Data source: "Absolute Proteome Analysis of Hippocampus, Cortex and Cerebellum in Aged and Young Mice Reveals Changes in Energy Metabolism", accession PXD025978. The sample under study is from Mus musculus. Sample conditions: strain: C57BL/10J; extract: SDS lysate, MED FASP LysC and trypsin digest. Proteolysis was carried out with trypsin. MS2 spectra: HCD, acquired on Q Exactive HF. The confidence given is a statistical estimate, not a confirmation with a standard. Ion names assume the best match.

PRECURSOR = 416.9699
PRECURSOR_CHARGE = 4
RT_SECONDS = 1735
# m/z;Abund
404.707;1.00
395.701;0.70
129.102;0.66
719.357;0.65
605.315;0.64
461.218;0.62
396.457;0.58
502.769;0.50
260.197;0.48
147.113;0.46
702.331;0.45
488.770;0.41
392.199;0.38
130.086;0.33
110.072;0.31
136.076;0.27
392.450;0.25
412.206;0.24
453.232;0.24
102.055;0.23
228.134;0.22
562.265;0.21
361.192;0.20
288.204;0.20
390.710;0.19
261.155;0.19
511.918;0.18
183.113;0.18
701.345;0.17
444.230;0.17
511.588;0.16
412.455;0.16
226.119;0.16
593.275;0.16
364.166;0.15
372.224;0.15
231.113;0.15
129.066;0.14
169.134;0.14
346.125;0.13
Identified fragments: 147.113 -> y1+ | 261.155 -> y2+ | 364.166 -> y3+ | 461.218 -> y4+ | 231.113 -> y4++ | 562.265 -> y5+ | 361.192 -> b6++ | 404.707 -> b7++ | 453.232 -> b8++ | 502.769 -> b9++ | 129.102 -> y1-H2O+ | 130.086 -> y1-NH3+ | 395.701 -> b7-H2O++ | 444.230 -> b8-H2O++ | 102.055 -> E immonium | 110.072 -> H immonium
Possible peptides: {"RELHGQSPVVTPCNK": "99%"}
Chemical formula: C70H117N23O22S; Calculated mass: 1663.8464 Da; Error: +2.4 ppm; Matched intensity: 48%; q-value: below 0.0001; Precursor neutral mass: 1663.850 Da; Residues the ladder does not order: R1-Q6